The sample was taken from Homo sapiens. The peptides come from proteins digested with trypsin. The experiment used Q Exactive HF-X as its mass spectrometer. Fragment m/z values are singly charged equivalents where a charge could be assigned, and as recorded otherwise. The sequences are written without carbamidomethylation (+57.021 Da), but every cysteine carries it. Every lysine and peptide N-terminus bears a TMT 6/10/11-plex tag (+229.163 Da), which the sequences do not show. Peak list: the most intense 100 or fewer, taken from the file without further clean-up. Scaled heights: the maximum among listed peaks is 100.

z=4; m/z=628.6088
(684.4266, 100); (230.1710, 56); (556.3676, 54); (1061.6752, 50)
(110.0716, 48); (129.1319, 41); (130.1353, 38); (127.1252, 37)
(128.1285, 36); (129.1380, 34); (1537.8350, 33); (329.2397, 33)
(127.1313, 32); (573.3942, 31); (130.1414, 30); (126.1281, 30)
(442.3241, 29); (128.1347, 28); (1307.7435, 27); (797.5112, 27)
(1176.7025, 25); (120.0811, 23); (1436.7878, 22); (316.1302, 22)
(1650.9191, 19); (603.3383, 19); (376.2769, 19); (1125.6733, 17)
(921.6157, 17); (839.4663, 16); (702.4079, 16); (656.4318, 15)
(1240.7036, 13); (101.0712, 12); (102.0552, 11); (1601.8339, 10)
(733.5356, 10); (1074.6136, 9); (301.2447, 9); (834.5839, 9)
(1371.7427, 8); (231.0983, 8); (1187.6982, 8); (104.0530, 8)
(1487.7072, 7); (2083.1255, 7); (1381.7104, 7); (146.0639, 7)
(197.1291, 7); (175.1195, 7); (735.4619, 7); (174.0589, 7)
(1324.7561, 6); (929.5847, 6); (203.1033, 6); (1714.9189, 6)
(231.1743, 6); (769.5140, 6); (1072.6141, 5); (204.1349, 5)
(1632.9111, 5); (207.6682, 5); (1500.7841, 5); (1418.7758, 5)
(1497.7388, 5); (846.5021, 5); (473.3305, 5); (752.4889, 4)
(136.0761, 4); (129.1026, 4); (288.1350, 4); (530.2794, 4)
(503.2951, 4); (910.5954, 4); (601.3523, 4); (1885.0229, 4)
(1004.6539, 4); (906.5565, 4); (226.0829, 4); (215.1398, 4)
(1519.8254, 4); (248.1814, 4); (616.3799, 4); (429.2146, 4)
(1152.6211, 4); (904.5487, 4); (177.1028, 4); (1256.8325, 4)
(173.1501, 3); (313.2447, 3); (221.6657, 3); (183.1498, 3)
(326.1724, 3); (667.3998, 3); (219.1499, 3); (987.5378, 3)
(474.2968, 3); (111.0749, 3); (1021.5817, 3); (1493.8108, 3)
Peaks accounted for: 376.28: y1 +K; 733.54: y2 +K; 834.58: y3 +T; 921.62: y4 +S; 1125.67: y6 +GM[Oxidation]; 1240.70: y7 +D; 1371.74: y8 +M; 1500.78: y9 +E; 1601.83: y10 +T; 1714.92: y11 +L; 329.24: b1 +V; 442.32: b2 +I; 556.37: b3 +N; 684.43: b4 +Q; 797.51: b5 +I; 910.60: b6 +L; 1004.65: y5-CH4SO; 1061.68: y6-CH4SO; 1176.70: y7-CH4SO; 1307.74: y8-CH4SO; 1436.79: y9-CH4SO; 1537.84: y10-CH4SO; 1650.92: y11-CH4SO; 667.40: b4-NH3; 301.24: a1; 656.43: a4; 769.51: a5; 101.07: Imm-Q; 102.06: Imm-E; 104.05: Imm-M; 230.17: cleaved tag; 126.13: reporter ion; 127.13: reporter ion; 127.13: reporter ion; 128.13: reporter ion; 128.13: reporter ion; 129.13: reporter ion; 129.14: reporter ion; 130.14: reporter ion; 130.14: reporter ion; 231.17: cleaved tag isotope
Top candidate: VINQILTEMDGM[Oxidation]STKK (confidence 99%)
Chemical formula: C100[13C]12H194N23[15N]3O33S2
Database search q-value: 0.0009
Protein: Transitional endoplasmic reticulum ATPase (VCP, P55072)
Position in protein: 600-615
Measured neutral mass: 2510.406 Da
Order taken from the database: G11-M12